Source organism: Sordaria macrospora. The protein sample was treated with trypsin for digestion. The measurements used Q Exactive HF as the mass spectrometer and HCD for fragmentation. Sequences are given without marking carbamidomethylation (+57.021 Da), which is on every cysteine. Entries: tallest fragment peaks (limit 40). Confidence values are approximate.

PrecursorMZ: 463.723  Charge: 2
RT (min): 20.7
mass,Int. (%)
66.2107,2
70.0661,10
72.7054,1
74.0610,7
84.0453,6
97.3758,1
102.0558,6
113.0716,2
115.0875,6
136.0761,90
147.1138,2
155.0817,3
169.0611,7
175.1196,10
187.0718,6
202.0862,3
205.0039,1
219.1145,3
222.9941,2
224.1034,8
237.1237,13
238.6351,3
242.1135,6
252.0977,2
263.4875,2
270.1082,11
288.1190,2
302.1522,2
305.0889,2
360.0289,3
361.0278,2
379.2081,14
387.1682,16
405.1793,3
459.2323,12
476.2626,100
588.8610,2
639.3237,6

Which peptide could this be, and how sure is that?
EGTYPGFR - 99%

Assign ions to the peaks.
mz,ion
70.07,imm P
74.06,imm T
84.05,imm E-H2O
102.06,a1
136.08,imm Y
155.08,PG internal
169.06,b2-H2O
175.12,y1
187.07,b2
238.64,y4^2
270.11,b3-H2O
288.12,b3
302.15,PGF internal
379.21,y3
459.23,y4-NH3
476.26,y4
639.32,y5